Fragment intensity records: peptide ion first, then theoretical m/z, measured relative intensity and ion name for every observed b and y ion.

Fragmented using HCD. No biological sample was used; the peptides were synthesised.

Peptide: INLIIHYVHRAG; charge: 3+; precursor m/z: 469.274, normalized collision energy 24
{228.134, 290} "b2+",{341.218, 65} "b3+",{420.217, 142} "y7++",{440.236, 115} "y4+",{476.759, 318} "y8++",{533.301, 295} "y9++",
{539.305, 52} "y5+",{589.843, 738} "y10++",{646.865, 999} "y11++",{702.368, 126} "y6+",{839.427, 85} "y7+",{952.511, 45} "y8+"

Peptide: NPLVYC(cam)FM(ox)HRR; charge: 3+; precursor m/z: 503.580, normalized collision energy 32
{175.119, 212} "y1+",{212.103, 58} "b2+",{234.643, 17} "y3++",{308.161, 122} "y4++",{325.187, 88} "b3+",{381.695, 37} "y5++",
{424.255, 11} "b4+",{461.710, 173} "y6++",{543.242, 704} "y7++",{592.776, 999} "y8++",{649.318, 368} "y9++",{697.845, 54} "y10++"

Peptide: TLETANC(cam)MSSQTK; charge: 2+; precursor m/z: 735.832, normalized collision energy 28
{147.113, 91} "y1+",{215.139, 878} "b2+",{248.160, 156} "y2+",{344.182, 356} "b3+",{376.219, 81} "y3+",{421.181, 30} "y7++",
{445.229, 125} "b4+",{463.251, 230} "y4+",{478.202, 60} "y8++",{513.721, 40} "y9++",{516.266, 55} "b5+",{550.283, 424} "y5+",
{564.245, 81} "y10++",{628.766, 155} "y11++",{630.309, 50} "b6+",{681.324, 338} "y6+",{685.308, 37} "y12++",{790.340, 50} "b7+",
{841.354, 381} "y7+",{955.397, 738} "y8+",{1008.412, 50} "b9+",{1026.434, 678} "y9+",{1127.482, 954} "y10+",{1256.525, 999} "y11+"

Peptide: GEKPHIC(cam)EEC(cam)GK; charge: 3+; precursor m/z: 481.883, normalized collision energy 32
{147.113, 310} "y1+",{204.134, 351} "y2+",{275.143, 343} "b5++",{364.165, 371} "y3+",{391.644, 221} "y6++",{476.221, 207} "b8++",
{516.716, 471} "y8++",{549.278, 617} "b5+",{565.242, 999} "y9++",{622.250, 422} "y5+",{629.289, 892} "y10++",{782.281, 845} "y6+",
{895.365, 385} "y7+",{1032.424, 252} "y8+"

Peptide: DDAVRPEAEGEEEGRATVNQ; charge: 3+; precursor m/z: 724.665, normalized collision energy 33
{147.076, 999} "y1+",{231.061, 284} "b2+",{261.119, 532} "y2+",{302.098, 275} "b3+",{360.188, 37} "y3+",{401.167, 43} "b4+",
{427.704, 14} "b8++",{492.225, 48} "b9++",{520.736, 39} "b10++",{557.268, 240} "b5+",{585.257, 55} "b11++",{654.321, 18} "b6+",
{745.395, 196} "y7+",{783.363, 165} "b7+",{820.861, 146} "b15++",{854.400, 159} "b8+",{856.380, 83} "b16++",{874.438, 129} "y8+",
{886.414, 56} "y16++",{906.903, 326} "b17++",{935.948, 37} "y17++",{956.438, 310} "b18++",{971.467, 31} "y18++",{983.443, 195} "b9+",
{1003.480, 95} "y9+",{1013.459, 374} "b19++",{1040.464, 147} "b10+",{1169.507, 119} "b11+",{1189.544, 17} "y11+",{1298.550, 28} "b12+"

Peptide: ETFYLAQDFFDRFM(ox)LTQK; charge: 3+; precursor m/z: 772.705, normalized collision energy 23
{147.113, 5} "y1+",{231.098, 69} "b2+",{378.166, 60} "b3+",{470.258, 9} "y7++",{541.229, 42} "b4+",{601.305, 25} "y9++",
{654.313, 44} "b5+",{674.840, 44} "y10++",{732.353, 123} "y11++",{767.354, 83} "b12++",{796.382, 295} "y12++",{831.901, 999} "y13++",
{888.443, 617} "y14++",{969.975, 284} "y15++",{1043.509, 205} "y16++"

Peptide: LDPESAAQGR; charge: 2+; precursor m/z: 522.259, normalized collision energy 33
{175.119, 43} "y1+",{229.118, 67} "b2+",{232.140, 23} "y2+",{360.199, 30} "y3+",{408.204, 999} "y8++",{431.236, 87} "y4+",
{455.214, 5} "b4+",{465.717, 27} "y9++",{502.273, 74} "y5+",{542.246, 6} "b5+",{589.305, 396} "y6+",{613.283, 7} "b6+",
{718.348, 157} "y7+",{815.401, 221} "y8+",{869.400, 15} "b9+",{930.428, 20} "y9+"

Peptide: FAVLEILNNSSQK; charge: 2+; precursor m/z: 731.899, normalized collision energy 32
{147.113, 104} "y1+",{219.113, 999} "b2+",{275.171, 49} "y2+",{318.181, 498} "b3+",{362.203, 110} "y3+",{431.265, 62} "b4+",
{449.235, 148} "y4+",{560.308, 109} "b5+",{563.278, 183} "y5+",{673.392, 38} "b6+",{677.321, 349} "y6+",{790.405, 482} "y7+",
{903.489, 440} "y8+",{1032.532, 476} "y9+",{1145.616, 358} "y10+",{1244.684, 69} "y11+",{1315.722, 22} "y12+"

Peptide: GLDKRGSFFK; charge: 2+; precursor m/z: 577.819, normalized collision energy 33
{147.113, 999} "y1+",{171.113, 156} "b2+",{294.181, 275} "y2+",{435.253, 839} "y7++",{714.389, 131} "b7+",{741.404, 228} "y6+",
{861.458, 450} "b8+",{869.499, 180} "y7+",{984.526, 211} "y8+",{1008.526, 563} "b9+"